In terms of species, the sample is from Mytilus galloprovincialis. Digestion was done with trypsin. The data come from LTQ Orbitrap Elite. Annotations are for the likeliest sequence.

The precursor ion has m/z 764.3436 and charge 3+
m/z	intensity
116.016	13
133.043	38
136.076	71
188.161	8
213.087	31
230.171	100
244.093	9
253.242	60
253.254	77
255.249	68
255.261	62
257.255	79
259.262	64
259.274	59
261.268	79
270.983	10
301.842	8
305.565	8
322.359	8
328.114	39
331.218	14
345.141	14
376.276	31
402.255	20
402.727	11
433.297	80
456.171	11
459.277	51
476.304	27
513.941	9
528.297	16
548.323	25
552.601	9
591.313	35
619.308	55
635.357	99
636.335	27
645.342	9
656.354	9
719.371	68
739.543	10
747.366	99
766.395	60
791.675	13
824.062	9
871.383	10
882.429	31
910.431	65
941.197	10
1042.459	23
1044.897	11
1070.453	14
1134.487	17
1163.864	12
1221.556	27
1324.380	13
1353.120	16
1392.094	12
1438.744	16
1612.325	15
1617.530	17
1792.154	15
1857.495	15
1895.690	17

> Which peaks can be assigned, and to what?
376.28 y1 +K[+229.1629] | 433.30 y2 +G | 548.32 y3 +D | 635.36 y4 +S | 766.40 y5 +M | 1221.56 y9 | 331.22 b1 +[+229.1629]-T | 402.26 b2 +A | 459.28 b3 +G | 619.31 b4 +C[+57.0215] | 747.37 b5 +Q | 910.43 b6 +Y | 1070.45 b7 +C[+57.0215] | 591.31 a4 | 719.37 a5 | 882.43 a6 | 1042.46 a7 | 328.11 internal PDD | 456.17 internal PDDQ | 133.04 imm C(cam) | 136.08 imm Y | 230.17 cleaved tag

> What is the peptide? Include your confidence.
[+229.1629]-TAGC[+57.0215]QYC[+57.0215]PDDQMSDGK[+229.1629] (very high, 99%)